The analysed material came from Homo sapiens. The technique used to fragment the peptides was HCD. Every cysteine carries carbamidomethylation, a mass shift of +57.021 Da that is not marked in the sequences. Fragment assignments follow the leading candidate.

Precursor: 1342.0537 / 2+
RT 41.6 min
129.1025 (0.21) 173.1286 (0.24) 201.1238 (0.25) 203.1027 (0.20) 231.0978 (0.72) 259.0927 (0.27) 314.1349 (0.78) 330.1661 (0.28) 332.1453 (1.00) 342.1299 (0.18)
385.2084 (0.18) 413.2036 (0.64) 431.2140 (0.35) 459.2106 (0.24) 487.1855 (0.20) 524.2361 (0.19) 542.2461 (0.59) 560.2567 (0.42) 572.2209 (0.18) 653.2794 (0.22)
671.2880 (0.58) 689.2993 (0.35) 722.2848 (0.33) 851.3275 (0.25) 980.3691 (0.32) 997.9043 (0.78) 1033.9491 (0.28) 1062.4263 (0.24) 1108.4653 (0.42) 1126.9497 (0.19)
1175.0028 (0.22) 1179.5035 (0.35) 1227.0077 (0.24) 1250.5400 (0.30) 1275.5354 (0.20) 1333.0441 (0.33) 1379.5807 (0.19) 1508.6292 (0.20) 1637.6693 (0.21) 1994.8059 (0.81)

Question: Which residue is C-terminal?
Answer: It is aspartate (D).

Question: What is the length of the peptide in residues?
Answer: A total of 23 residues.

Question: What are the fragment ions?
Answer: 722.2848 y(6)+, 851.3275 y(7)+ +E, 980.3691 y(8)+ +E, 1108.4653 y(9)+ +K, 1179.5035 y(10)+ +A, 1250.5400 y(11)+ +A, 1379.5807 y(12)+ +E, 1508.6292 y(13)+ +E, 1637.6693 y(14)+ +E, 1994.8059 y(17)+ +PME, 997.9043 y(17)++, 1062.4263 y(18)++ +E, 1126.9497 y(19)++ +E, 1227.0077 y(21)++ +TV, 231.0978 b(2)+ +TE, 332.1453 b(3)+ +T, 431.2140 b(4)+ +V, 560.2567 b(5)+ +E, 689.2993 b(6)+ +E, 1275.5354 b(22)++, 314.1349 b(3)-H2O+, 413.2036 b(4)-H2O+, 542.2461 b(5)-H2O+, 671.2880 b(6)-H2O+, 203.1027 a(2)+, 1333.0441 precursor-H2O++, 173.1286 int(TV-CO), 201.1238 int(TV), 259.0927 int(EE), 330.1661 int(ETV), 459.2106 int(ETVE), 487.1855 int(EEPM)

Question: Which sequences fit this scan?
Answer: TETVEEPMEEEEAAKEEKEESDD
Confidence: 0.99
Could also be: none